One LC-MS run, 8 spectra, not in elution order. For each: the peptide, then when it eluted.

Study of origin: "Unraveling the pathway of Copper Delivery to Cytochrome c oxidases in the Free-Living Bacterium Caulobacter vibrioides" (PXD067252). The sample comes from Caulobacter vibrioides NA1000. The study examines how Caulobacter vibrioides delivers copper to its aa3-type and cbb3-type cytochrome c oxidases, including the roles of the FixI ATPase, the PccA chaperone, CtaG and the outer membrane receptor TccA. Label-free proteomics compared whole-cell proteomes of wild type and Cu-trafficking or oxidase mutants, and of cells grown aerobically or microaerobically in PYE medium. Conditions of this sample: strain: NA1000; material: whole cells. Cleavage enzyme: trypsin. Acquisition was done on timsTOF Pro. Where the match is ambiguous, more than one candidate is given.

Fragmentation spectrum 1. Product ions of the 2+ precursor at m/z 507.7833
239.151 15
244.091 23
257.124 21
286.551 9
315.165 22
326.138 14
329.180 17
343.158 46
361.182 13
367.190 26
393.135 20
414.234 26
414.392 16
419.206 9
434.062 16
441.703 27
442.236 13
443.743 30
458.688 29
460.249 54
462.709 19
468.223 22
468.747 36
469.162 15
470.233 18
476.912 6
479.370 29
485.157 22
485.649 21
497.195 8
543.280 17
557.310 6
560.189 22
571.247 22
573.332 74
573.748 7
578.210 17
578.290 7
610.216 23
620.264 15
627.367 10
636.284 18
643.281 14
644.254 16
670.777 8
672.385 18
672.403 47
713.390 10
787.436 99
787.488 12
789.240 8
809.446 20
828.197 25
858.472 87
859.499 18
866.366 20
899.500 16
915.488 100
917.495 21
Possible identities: {"VGADVLVADR": "99%"}
Annotation: [(244.091, "GAD internal"), (315.165, "a_4"), (343.158, "b_4"), (361.182, "y_3"), (414.234, "a_5"), (442.236, "b_5"), (460.249, "y_4"), (573.332, "y_5"), (672.403, "y_6"), (787.436, "y_7"), (858.472, "y_8"), (915.488, "y_9")]
Elution time: 28.7 minutes

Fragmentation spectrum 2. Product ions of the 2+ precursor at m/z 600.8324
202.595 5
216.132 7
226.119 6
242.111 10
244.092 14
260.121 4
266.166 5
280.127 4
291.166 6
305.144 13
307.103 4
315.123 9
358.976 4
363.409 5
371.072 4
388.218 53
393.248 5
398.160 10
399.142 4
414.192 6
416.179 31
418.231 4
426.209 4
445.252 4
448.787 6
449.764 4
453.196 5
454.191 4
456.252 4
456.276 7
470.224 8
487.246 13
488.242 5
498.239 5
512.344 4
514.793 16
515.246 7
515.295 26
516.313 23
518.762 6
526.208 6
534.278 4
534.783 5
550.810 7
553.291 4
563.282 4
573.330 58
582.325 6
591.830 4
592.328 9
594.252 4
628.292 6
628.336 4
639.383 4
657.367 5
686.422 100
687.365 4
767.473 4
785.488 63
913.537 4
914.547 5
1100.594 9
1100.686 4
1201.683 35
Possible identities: {"TADQVLGKPGSK": "99%"}
Annotation: [(216.132, "y_2-H2O"), (242.111, "PGS internal"), (244.092, "DQ internal"), (260.121, "a_3"), (291.166, "y_3"), (388.218, "y_4"), (393.248, "y_8^2+"), (398.160, "b_4-H2O"), (416.179, "b_4"), (514.793, "y_10^2+"), (515.246, "b_5"), (516.313, "y_5"), (573.330, "y_6"), (591.830, "parent-H2O^2+"), (592.328, "parent-NH3^2+"), (628.336, "b_6"), (686.422, "y_7"), (767.473, "y_8-H2O"), (785.488, "y_8"), (913.537, "y_9")]
Elution time: 16.8 minutes

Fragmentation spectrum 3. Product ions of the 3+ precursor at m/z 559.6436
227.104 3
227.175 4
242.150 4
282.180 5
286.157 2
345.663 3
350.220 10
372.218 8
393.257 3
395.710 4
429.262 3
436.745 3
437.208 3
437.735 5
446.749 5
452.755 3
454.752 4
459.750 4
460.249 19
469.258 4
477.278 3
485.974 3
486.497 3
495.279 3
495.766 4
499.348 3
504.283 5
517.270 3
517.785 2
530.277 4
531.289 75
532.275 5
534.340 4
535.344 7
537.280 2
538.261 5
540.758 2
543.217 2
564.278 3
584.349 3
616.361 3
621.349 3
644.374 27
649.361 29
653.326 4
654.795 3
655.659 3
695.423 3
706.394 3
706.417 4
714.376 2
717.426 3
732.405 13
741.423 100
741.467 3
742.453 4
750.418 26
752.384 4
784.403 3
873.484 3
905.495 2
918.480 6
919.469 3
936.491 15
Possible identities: {"LVHALDTWPIAVEGR": "99%"}
Annotation: [(282.180, "PIA internal"), (350.220, "b_3"), (459.750, "b_8-H2O^2+"), (460.249, "y_4"), (517.270, "b_9^2+"), (531.289, "y_5"), (534.340, "b_5"), (644.374, "y_6"), (649.361, "b_6"), (714.376, "b_13-H2O^2+"), (732.405, "b_7-H2O"), (741.423, "y_7"), (750.418, "b_7"), (918.480, "b_8-H2O"), (936.491, "b_8")]
Elution time: 38.9 minutes

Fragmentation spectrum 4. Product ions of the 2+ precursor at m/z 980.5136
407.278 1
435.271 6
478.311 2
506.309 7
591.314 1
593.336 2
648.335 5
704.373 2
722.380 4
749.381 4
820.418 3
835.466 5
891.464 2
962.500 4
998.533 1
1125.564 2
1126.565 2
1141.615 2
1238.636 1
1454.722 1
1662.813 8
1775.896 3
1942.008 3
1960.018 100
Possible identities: {"ALLHASELYAAATGPEFAK": "99%"}
Annotation: [(407.278, "a_4"), (435.271, "b_4"), (478.311, "a_5"), (506.309, "b_5"), (591.314, "y_5"), (593.336, "b_6"), (648.335, "y_6"), (704.373, "b_7-H2O"), (722.380, "b_7"), (749.381, "y_7"), (820.418, "y_8"), (835.466, "b_8"), (891.464, "y_9"), (962.500, "y_10"), (998.533, "b_9"), (1125.564, "y_11"), (1126.565, "y_11 isotope"), (1238.636, "y_12"), (1454.722, "y_14"), (1662.813, "y_16"), (1775.896, "y_17"), (1960.018, "parent")]
Elution time: 37.3 minutes

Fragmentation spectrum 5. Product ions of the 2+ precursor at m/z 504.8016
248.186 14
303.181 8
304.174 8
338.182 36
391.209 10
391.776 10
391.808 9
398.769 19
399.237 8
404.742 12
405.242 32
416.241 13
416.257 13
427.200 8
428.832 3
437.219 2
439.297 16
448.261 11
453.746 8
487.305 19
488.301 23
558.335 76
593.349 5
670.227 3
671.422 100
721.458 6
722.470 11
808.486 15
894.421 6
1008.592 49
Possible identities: {"LSHLAALQR": "99%"}
Annotation: [(303.181, "y_2"), (338.182, "b_3"), (399.237, "y_3-NH3"), (404.742, "y_7^2+"), (416.257, "y_3"), (448.261, "y_8^2+"), (487.305, "y_4"), (558.335, "y_5"), (593.349, "b_6"), (671.422, "y_6"), (808.486, "y_7"), (1008.592, "parent")]
Elution time: 22.2 minutes

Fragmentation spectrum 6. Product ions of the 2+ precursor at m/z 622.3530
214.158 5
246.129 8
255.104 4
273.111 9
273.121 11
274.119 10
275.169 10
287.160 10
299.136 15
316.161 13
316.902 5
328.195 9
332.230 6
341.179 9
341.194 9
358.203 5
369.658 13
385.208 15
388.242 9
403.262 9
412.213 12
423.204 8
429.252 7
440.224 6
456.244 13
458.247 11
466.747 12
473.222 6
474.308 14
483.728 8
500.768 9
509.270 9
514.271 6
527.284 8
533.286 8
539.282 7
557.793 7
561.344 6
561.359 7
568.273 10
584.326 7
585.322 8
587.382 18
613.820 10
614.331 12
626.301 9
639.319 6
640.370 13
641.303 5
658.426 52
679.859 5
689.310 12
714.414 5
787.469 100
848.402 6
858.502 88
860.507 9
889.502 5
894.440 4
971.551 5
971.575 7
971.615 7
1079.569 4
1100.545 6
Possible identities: {"SGQLAEALAAGKK": "99%"}
Annotation: [(255.104, "b_3-H2O"), (273.121, "b_3"), (332.230, "y_3"), (385.208, "LAEA internal"), (403.262, "y_4"), (474.308, "y_5"), (568.273, "b_6-H2O"), (587.382, "y_6"), (639.319, "b_7-H2O"), (658.426, "y_7"), (787.469, "y_8"), (858.502, "y_9"), (971.575, "y_10"), (1079.569, "b_12-H2O")]
Elution time: 24.3 minutes

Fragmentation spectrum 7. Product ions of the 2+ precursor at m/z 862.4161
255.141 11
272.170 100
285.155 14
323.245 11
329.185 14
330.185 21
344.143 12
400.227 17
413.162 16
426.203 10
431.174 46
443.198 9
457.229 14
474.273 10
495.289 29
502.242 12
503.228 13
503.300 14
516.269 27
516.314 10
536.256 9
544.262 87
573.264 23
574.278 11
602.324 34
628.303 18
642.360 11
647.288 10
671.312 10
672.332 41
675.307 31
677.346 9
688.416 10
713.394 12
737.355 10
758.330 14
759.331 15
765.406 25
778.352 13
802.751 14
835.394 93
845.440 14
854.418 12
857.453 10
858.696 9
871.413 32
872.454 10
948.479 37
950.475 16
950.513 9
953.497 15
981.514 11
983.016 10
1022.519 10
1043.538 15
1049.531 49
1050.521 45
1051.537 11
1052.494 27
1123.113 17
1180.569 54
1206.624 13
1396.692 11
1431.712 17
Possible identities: {"SDLDLMTLYVADDPR": "99%"}
Annotation: [(272.170, "y_2"), (344.143, "DLD internal"), (413.162, "b_4-H2O"), (431.174, "b_4"), (457.229, "DLDL internal"), (516.269, "a_5"), (544.262, "b_5"), (573.264, "y_5"), (672.332, "y_6"), (675.307, "b_6"), (758.330, "b_7-H2O"), (835.394, "y_7"), (871.413, "b_8-H2O"), (948.479, "y_8"), (1049.531, "y_9"), (1052.494, "b_9"), (1180.569, "y_10")]
Elution time: 43.3 minutes

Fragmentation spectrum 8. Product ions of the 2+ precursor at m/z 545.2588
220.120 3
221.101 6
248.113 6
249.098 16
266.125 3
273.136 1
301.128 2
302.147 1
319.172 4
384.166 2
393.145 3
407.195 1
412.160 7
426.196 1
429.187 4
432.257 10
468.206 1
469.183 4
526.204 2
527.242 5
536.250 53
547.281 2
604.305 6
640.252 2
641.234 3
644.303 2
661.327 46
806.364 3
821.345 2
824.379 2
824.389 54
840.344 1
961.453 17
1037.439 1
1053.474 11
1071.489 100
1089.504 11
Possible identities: {"QHYGGDLSGR": "99%"}
Annotation: [(248.113, "b_2-H2O"), (249.098, "b_2-NH3"), (266.125, "b_2"), (273.136, "HY-CO internal"), (301.128, "HY internal"), (302.147, "y_3-NH3"), (319.172, "y_3"), (412.160, "b_3-NH3"), (429.187, "b_3"), (432.257, "y_4"), (469.183, "b_4-NH3"), (526.204, "b_5-NH3"), (536.250, "parent-H2O^2+"), (547.281, "y_5"), (604.305, "y_6"), (640.252, "b_6-H2O"), (641.234, "b_6-NH3"), (644.303, "y_7-NH3"), (661.327, "y_7"), (824.389, "y_8"), (961.453, "y_9"), (1089.504, "parent")]
Elution time: 14.6 minutes